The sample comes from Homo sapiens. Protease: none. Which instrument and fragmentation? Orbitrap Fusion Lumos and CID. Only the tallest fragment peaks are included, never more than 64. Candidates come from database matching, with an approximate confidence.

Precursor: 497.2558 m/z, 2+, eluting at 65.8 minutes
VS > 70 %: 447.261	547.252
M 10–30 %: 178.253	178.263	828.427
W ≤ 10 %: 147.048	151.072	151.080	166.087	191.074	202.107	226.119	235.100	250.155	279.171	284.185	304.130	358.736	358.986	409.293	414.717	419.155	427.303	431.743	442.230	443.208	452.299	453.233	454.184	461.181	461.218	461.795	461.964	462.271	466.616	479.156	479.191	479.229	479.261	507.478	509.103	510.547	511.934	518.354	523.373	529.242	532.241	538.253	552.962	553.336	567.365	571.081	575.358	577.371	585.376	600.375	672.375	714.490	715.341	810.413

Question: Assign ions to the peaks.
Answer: 166.087 = y1+ +F | 279.171 = y2+ +L | 447.261 = y4+ +PA | 672.375 = y6+ +PQ | 547.252 = b5+ | 715.341 = b7+ +PA | 828.427 = b8+ +L | 304.130 = b3-H2O+ | 529.242 = b5-H2O+ | 810.413 = b8-H2O+ | 226.119 = internal PQ

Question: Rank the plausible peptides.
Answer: YSAPQPALF - 98%

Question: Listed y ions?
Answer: y1, y2, y4 and y6.